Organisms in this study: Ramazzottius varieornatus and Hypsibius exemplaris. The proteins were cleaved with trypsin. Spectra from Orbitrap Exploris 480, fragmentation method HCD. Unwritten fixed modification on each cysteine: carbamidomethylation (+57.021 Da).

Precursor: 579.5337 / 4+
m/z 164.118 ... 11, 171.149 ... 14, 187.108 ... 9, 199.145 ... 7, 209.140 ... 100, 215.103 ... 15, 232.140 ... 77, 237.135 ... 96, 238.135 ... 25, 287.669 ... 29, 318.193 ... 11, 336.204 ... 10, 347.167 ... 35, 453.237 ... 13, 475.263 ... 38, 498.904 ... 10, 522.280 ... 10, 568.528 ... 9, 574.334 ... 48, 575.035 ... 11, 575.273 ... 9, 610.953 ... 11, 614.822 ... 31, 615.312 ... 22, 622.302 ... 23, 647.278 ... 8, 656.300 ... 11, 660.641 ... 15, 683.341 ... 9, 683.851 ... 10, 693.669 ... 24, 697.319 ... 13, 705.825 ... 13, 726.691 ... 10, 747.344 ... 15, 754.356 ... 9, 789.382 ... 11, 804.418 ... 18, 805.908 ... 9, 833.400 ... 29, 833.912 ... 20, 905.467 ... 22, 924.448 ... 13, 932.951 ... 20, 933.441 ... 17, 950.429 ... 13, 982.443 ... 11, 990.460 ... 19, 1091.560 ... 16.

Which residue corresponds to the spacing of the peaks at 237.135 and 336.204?
A residue mass of 99.068, that of valine (V), matches the observed gap of 99.069.

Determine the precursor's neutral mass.
Neutral mass = 4 × (m/z − 1.00728) = 2314.106 Da.

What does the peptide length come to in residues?
A total of 21 residues.

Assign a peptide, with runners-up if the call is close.
HVVDAQGNEHHSVTTEVKDGR - high

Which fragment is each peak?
{"232.140": "y2", "347.167": "y3", "475.263": "y4", "238.135": "y4^2", "574.334": "y5", "287.669": "y5^2", "804.418": "y7", "905.467": "y8", "453.237": "y8^2", "1091.560": "y10", "614.822": "y11^2", "683.341": "y12^2", "833.400": "y15^2", "932.951": "y17^2", "622.302": "y17^3", "990.460": "y18^2", "660.641": "y18^3", "693.669": "y19^3", "726.691": "y20^3", "237.135": "b2", "336.204": "b3", "950.429": "b9", "656.300": "b12^2", "705.825": "b13^2", "924.448": "y17-NH3^2", "318.193": "b3-H2O", "697.319": "b13-NH3^2", "747.344": "b14-H2O^2", "209.140": "a2", "575.035": "precursor-H2O^4", "575.273": "precursor-NH3^4", "171.149": "VV-CO internal", "187.108": "SV internal", "199.145": "VV internal", "215.103": "VD internal"}

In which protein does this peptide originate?
Uncharacterized protein (RvY_17964-1, A0A1D1W425, Ramazzottius varieornatus), residues 10 to 30.

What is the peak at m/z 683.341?
The m/z 683.341 peak is y12^2, meaning the last 12 residues (HHSVTTEVKDGR), charge 2+.